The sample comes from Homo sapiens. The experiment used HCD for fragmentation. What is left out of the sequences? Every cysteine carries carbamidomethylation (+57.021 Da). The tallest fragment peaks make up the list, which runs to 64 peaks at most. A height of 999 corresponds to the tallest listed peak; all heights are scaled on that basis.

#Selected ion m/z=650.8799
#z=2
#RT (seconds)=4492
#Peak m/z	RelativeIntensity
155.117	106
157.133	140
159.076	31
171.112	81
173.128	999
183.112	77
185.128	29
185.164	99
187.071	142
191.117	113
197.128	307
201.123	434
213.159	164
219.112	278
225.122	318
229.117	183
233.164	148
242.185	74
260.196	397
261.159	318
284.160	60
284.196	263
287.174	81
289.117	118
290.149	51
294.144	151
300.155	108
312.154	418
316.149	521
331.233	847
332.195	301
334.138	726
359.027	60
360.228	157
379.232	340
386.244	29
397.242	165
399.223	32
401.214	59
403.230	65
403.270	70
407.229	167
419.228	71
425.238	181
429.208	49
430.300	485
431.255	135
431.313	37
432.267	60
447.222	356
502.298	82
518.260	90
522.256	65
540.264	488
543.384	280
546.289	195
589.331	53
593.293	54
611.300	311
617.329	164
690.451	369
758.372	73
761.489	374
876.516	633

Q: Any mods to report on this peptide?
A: Reportable modification: yes; cyclisation to pyroglutamate on the N-terminus.

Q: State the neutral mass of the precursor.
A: Computed: 1299.745 Da. Method: (m/z − 1.00728) × 2.

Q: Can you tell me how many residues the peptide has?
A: 12 residues long.

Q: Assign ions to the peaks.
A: 157.133 -> int. AL-CO, 159.076 -> int. DA-CO, 171.112 -> int. VA, 173.128 -> int. LS-CO, 183.112 -> int. LS-H2O, 185.128 -> int. AL, 185.164 -> int. LV-CO, 187.071 -> int. DA, 191.117 -> int. AF-CO, 197.128 -> a2, 201.123 -> int. LS, 213.159 -> int. LV, 219.112 -> int. AF, 225.122 -> b2, 229.117 -> int. LD, 233.164 -> int. FL-CO, 242.185 -> y2-H2O, 260.196 -> y2, 261.159 -> int. FL, 284.160 -> a3, 284.196 -> int. LVA, 294.144 -> b3-H2O, 300.155 -> int. LDA, 312.154 -> b3, 316.149 -> int. SLD, 331.233 -> y3, 332.195 -> int. AFL, 334.138 -> int. DAF, 360.228 -> int. FLV, 397.242 -> a4, 407.229 -> b4-H2O, 425.238 -> b4, 430.300 -> y4, 447.222 -> int. LDAF, 522.256 -> b5-H2O, 540.264 -> b5, 543.384 -> y5, 593.293 -> b6-H2O, 611.300 -> b6, 690.451 -> y6, 758.372 -> b7, 761.489 -> y7, 876.516 -> y8

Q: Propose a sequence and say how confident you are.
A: [-17.0265]-QLSLDAFLVALK
Confidence: secure
Alternative assignments: none

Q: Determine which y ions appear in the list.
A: y2, y3, y4, y5, y6, y7 and y8.

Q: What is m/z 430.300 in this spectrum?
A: Identity of m/z 430.300: y4 - the last 4 residues (VALK), charge 1+.

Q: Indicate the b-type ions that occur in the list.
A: b2, b3, b4, b5, b6 and b7.